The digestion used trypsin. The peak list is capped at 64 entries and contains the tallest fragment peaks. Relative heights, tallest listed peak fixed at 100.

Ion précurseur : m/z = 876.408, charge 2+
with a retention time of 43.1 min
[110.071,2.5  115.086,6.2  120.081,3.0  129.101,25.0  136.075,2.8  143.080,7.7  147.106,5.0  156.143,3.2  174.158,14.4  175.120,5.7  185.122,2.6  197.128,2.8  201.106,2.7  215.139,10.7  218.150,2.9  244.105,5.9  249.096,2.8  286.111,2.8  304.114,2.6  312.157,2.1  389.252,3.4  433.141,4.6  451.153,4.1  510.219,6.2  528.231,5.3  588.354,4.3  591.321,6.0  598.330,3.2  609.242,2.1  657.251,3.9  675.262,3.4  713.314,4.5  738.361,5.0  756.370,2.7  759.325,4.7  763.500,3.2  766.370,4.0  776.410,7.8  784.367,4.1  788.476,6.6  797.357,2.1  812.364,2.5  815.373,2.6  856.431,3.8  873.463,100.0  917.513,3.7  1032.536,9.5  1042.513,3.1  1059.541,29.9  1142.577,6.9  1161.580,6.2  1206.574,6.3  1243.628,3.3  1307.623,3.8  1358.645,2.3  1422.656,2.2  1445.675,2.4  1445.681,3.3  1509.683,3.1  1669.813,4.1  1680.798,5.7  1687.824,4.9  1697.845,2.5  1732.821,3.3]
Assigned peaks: 175.120 y_1 | 215.139 a_2 | 304.114 int. SDT | 312.157 b_3-H2O | 389.252 y_3 | 451.153 int. SDTM(+15.99) | 528.231 b_5-H2O | 591.321 y_5 | 675.262 b_6-H2O | 776.410 y_7 | 856.431 y_8-NH3 | 873.463 y_8 | 1042.513 y_9-NH3 | 1059.541 y_9 | 1142.577 y_10-CH4SO | 1206.574 y_10 | 1243.628 y_11-CH4SO | 1307.623 y_11 | 1422.656 y_12 | 1445.681 y_13-CH4SO | 1509.683 y_13
Peptide: EISDTM(+15.99)WPGQAMTLR [99%]
Elemental formula: C74H118N20O25S2 | Bonds covered: 10 of 14 | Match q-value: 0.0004 | Observed mass: 1750.801 Da | Residues the ladder does not order: E1-I2, G9-Q10, A11-M12, T13-L14